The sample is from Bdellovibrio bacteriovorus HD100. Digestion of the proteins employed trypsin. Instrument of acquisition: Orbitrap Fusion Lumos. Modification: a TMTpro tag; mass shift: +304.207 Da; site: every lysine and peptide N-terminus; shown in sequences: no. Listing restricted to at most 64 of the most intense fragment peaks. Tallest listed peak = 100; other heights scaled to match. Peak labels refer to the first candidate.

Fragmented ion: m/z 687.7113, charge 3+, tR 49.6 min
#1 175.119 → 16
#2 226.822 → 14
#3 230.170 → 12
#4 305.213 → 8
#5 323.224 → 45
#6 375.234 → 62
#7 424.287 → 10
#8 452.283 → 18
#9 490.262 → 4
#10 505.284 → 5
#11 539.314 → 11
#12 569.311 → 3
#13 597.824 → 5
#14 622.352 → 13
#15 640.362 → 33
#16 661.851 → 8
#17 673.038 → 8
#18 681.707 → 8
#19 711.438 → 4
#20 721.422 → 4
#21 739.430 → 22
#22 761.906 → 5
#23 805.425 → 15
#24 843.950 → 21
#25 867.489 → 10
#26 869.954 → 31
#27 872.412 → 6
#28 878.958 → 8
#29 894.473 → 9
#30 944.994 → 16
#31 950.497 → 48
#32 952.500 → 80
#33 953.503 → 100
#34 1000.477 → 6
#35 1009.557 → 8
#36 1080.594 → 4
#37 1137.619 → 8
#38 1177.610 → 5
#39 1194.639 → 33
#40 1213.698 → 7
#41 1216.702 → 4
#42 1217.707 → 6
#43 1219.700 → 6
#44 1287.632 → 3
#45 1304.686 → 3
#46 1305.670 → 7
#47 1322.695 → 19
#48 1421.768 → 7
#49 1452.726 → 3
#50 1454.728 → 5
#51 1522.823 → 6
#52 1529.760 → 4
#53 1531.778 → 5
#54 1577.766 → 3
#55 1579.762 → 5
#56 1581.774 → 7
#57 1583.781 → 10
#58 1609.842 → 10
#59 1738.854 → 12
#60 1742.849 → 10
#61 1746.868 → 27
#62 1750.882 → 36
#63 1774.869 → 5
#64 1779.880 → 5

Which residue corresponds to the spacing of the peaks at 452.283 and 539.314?
The observed gap, 87.031, agrees with the residue mass of serine (S), 87.032.

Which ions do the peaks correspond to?
1421.768 y6; 1522.823 y7; 761.906 y7 2+; 1609.842 y8; 805.425 y8 2+; 452.283 b1; 539.314 b2; 640.362 b3; 1219.700 b5; 622.352 b3-H2O; 424.287 a1; 681.707 prec-H2O 3+; 305.213 intact tag

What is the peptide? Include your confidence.
1. FSTM[Oxidation]KDM[Oxidation]EK (fairly confident, 95%)

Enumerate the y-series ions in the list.
y6, y7 and y8.

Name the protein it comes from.
Peptidase M15A C-terminal domain-containing protein (AZI86_17795, A0A150WEV6), residues 201 to 209.

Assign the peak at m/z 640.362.
m/z 640.362: b3, the first 3 residues (FST), charge 1+.

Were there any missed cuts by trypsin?
Number missed: 1, directly after K5.